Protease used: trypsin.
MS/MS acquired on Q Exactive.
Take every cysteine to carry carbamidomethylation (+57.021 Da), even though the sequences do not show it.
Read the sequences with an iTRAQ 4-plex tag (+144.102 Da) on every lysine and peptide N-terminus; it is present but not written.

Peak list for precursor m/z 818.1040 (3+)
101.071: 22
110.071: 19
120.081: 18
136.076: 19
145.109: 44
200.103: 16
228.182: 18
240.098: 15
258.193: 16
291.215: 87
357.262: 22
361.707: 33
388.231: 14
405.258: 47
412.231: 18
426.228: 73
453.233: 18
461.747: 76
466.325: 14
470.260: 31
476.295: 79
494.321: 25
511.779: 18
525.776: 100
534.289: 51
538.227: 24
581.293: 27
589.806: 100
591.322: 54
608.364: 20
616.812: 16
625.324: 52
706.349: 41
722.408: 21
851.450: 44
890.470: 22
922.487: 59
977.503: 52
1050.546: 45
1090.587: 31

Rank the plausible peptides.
{"LVHNNEAQQAIISALDDANK": 0.99}

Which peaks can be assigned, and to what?
101.071 imm(Q) | 110.071 imm(H) | 145.109 cleaved tag | 200.103 int. AQ | 258.193 b1 | 291.215 y1 | 357.262 b2 | 361.707 b5++ | 388.231 y2-NH3 | 405.258 y2 | 426.228 b6++ | 453.233 b7-NH3++ | 461.747 b7++ | 466.325 a3 | 476.295 y3 | 494.321 b3 | 525.776 b8++ | 581.293 b9-NH3++ | 589.806 b9++ | 591.322 y4 | 608.364 b4 | 616.812 b10-NH3++ | 625.324 b10++ | 706.349 y5 | 722.408 b5 | 851.450 b6 | 890.470 y7 | 922.487 b7 | 977.503 y8 | 1050.546 b8 | 1090.587 y9